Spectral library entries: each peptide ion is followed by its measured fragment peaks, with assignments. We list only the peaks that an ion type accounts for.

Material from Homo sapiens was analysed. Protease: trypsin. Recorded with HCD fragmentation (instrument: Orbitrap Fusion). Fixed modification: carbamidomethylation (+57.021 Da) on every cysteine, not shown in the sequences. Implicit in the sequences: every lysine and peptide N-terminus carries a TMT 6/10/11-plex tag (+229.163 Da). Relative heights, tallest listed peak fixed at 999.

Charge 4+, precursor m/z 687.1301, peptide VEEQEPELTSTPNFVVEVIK
Peak: 120.081 / 484 [Imm-F]; Peak: 171.149 / 40 [int(VV-CO)]; Peak: 184.108 / 70 [int(PN-CO)]; Peak: 199.108 / 144 [int(TP)]; Peak: 199.143 / 41 [int(VV)]; Peak: 201.122 / 128 [int(VE-CO)]
Peak: 212.103 / 439 [int(PN)]; Peak: 215.140 / 39 [int(LT)]; Peak: 227.102 / 458 [int(EP)]; Peak: 229.117 / 149 [int(VE)]; Peak: 230.170 / 296 [tag ion]; Peak: 301.242 / 40 [a1]
Peak: 329.238 / 155 [b1]; Peak: 340.185 / 117 [int(PEL)]; Peak: 359.170 / 276 [int(PNF)]; Peak: 376.275 / 892 [y1]; Peak: 441.230 / 69 [int(PELT)]; Peak: 460.219 / 38 [int(TPNF)]
Peak: 489.359 / 979 [y2]; Peak: 587.322 / 389 [b3]; Peak: 588.427 / 450 [y3]; Peak: 629.316 / 41 [int(PELTST)]; Peak: 699.455 / 57 [y4-H2O]; Peak: 715.381 / 487 [b4]
Peak: 717.473 / 448 [y4]; Peak: 826.405 / 35 [b5-H2O]; Peak: 827.398 / 46 [b5-NH3]; Peak: 844.424 / 999 [b5]; Peak: 915.597 / 103 [y6]; Peak: 1070.520 / 336 [b7]
Peak: 1183.591 / 67 [b8]; Peak: 1266.634 / 39 [b9-H2O]; Peak: 1284.647 / 90 [b9]; Peak: 1472.732 / 42 [b11]
ID confidence: very strong

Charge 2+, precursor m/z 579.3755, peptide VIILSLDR
Peak: 158.092 / 119 [y1-NH3]; Peak: 173.128 / 36 [int(LS-CO)]; Peak: 175.118 / 999 [y1]; Peak: 199.180 / 52 [int(II-CO)]; Peak: 201.123 / 56 [int(LS)]; Peak: 227.175 / 55 [int(II)]
Peak: 230.169 / 567 [tag ion]; Peak: 273.117 / 194 [y2-NH3]; Peak: 301.242 / 248 [a1]; Peak: 329.237 / 362 [b1]; Peak: 340.259 / 32 [int(IIL)]; Peak: 386.201 / 54 [y3-NH3]
Peak: 414.322 / 30 [a2]; Peak: 442.321 / 317 [b2]; Peak: 473.235 / 50 [y4-NH3]; Peak: 490.258 / 48 [y4]; Peak: 527.413 / 39 [a3]; Peak: 555.404 / 396 [b3]
Peak: 570.374 / 32 [parent-H2O++]; Peak: 586.318 / 41 [y5-NH3]; Peak: 603.345 / 86 [y5]; Peak: 668.488 / 189 [b4]; Peak: 716.432 / 110 [y6]; Peak: 737.506 / 99 [b5-H2O]
Peak: 755.520 / 164 [b5]; Peak: 829.514 / 265 [y7]; Peak: 983.629 / 114 [b7]
ID confidence: very strong

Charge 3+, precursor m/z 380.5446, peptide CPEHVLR
Peak: 133.043 / 21 [Imm-C(cam)]; Peak: 158.092 / 70 [y1-NH3]; Peak: 175.119 / 523 [y1]; Peak: 185.164 / 96 [int(VL-CO)]; Peak: 199.108 / 41 [int(PE-CO)]; Peak: 209.139 / 154 [int(HV-CO)]
Peak: 213.160 / 46 [int(VL)]; Peak: 227.103 / 27 [int(PE)]; Peak: 230.169 / 196 [tag ion]; Peak: 237.134 / 129 [int(HV)]; Peak: 249.098 / 35 [int(EH-H2O)]; Peak: 262.669 / 155 [y4++]
Peak: 267.109 / 28 [int(EH)]; Peak: 271.176 / 117 [y2-NH3]; Peak: 288.202 / 302 [y2]; Peak: 350.216 / 15 [int(HVL)]; Peak: 362.205 / 245 [a1]; Peak: 368.174 / 19 [b4-H2O++]
Peak: 370.244 / 31 [y3-NH3]; Peak: 374.541 / 39 [parent-H2O+++]; Peak: 375.718 / 26 [y6++]; Peak: 377.180 / 94 [b4++]; Peak: 387.271 / 533 [y3]; Peak: 390.200 / 999 [b1]
Peak: 487.250 / 35 [b2]; Peak: 507.305 / 29 [y4-NH3]; Peak: 524.330 / 289 [y4]; Peak: 588.299 / 234 [a3]; Peak: 616.294 / 376 [b3]; Peak: 635.366 / 56 [y5-H2O]
Peak: 653.381 / 55 [y5]; Peak: 750.422 / 79 [y6]; Peak: 753.348 / 22 [b4]
ID confidence: very strong

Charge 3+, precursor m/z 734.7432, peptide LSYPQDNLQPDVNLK
Peak: 136.075 / 67 [Imm-Y]; Peak: 185.092 / 68 [int(PD-CO)]; Peak: 213.086 / 314 [int(PD)]; Peak: 226.118 / 126 [int(PQ)]; Peak: 230.076 / 77 [int(DN)]; Peak: 230.169 / 538 [tag ion]
Peak: 312.154 / 64 [int(PDV)]; Peak: 315.259 / 45 [a1]; Peak: 341.146 / 154 [int(PQD)]; Peak: 343.253 / 111 [b1]; Peak: 376.274 / 518 [y1]; Peak: 426.197 / 75 [int(PDVN)]
Peak: 430.284 / 292 [b2]; Peak: 455.189 / 92 [int(PQDN)]; Peak: 489.357 / 242 [y2]; Peak: 565.351 / 220 [a3]; Peak: 568.273 / 50 [int(PQDNL)]; Peak: 575.338 / 156 [b3-H2O]
Peak: 586.367 / 40 [y3-NH3]; Peak: 593.347 / 999 [b3]; Peak: 603.402 / 325 [y3]; Peak: 702.468 / 249 [y4]; Peak: 817.498 / 137 [y5]; Peak: 818.460 / 211 [b5]
Peak: 897.517 / 48 [y6-NH3]; Peak: 914.550 / 677 [y6]; Peak: 933.487 / 238 [b6]; Peak: 1019.532 / 39 [a7]; Peak: 1025.590 / 76 [y7-NH3]; Peak: 1030.495 / 63 [b7-NH3]
Peak: 1047.540 / 312 [b7]; Peak: 1160.619 / 69 [b8]; Peak: 1288.678 / 47 [b9]
ID confidence: very strong

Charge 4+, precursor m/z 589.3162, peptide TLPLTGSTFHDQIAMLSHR
Peak: 120.080 / 457 [Imm-F]; Peak: 158.092 / 41 [y1-NH3]; Peak: 159.076 / 36 [int(TG)]; Peak: 175.118 / 268 [y1]; Peak: 225.098 / 39 [int(SH)]; Peak: 230.170 / 394 [tag ion]
Peak: 253.093 / 80 [int(HD)]; Peak: 285.134 / 42 [int(FH)]; Peak: 331.217 / 194 [b1]; Peak: 338.182 / 78 [int(LSH)]; Peak: 399.210 / 144 [y3]; Peak: 416.308 / 65 [a2]
Peak: 426.292 / 38 [b2-H2O]; Peak: 444.301 / 999 [b2]; Peak: 512.293 / 153 [y4]; Peak: 604.297 / 101 [y10++]; Peak: 643.332 / 140 [y5]; Peak: 654.438 / 170 [b4]
Peak: 691.371 / 39 [b11-H2O++]; Peak: 700.375 / 70 [b11++]; Peak: 714.370 / 207 [y6]; Peak: 827.455 / 87 [y7]; Peak: 955.507 / 110 [y8]; Peak: 1070.537 / 185 [y9]
Peak: 1207.587 / 99 [y10]
ID confidence: very strong